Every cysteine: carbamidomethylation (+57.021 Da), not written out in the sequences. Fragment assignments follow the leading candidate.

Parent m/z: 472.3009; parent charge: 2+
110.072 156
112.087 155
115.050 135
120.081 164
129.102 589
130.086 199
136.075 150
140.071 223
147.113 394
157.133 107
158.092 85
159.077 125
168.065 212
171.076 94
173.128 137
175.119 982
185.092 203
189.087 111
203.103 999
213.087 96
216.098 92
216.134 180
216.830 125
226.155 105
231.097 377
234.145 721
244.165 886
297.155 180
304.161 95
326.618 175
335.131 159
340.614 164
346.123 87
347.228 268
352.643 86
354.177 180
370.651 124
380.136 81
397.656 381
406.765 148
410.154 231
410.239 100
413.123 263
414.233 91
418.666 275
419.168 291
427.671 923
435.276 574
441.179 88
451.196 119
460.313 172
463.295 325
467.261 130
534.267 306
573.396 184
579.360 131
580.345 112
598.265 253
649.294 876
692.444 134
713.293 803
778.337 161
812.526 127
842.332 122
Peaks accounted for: y1 = 147.113, y2 = 234.145, y3 = 347.228, y4 = 460.313, y5 = 573.396, y1-18 = 129.102, y1-17 = 130.086, y2-18 = 216.134, b2-17 = 354.177, b3-17 = 467.261, b4-18 = 579.360, b4-17 = 580.345, b5-18 = 692.444, p-18^2+ = 463.295
Plausible peptides:
  QK(gg)IIISK | firm, 99%
Mass error: +1.1 ppm
Bonds covered: 5 of 6
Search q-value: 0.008
From protein: 60s ribosomal protein l10 (A0A0F7SYR7)
Residues the ladder does not order: Q1-K2

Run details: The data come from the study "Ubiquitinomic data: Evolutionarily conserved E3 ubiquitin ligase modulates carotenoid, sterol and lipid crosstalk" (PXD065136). The biological material was derived from Phaffia rhodozyma. The study asks how the E3 ubiquitin ligase PTR1 regulates carotenoid, sterol and lipid metabolism in the astaxanthin-producing yeast Xanthophyllomyces dendrorhous. Ubiquitinated peptides from wild-type strain CBS 6938 cells were compared with those from a PTR1-disrupted mutant. Experimental condition: strain: CBS 6938; genotype: wild type; material: cells; time: 12 h culture; extract: K-ε-GG ubiquitin remnant peptide enrichment. Enzyme used for proteolysis: trypsin. Which instrument and fragmentation? Q Exactive HF-X and HCD.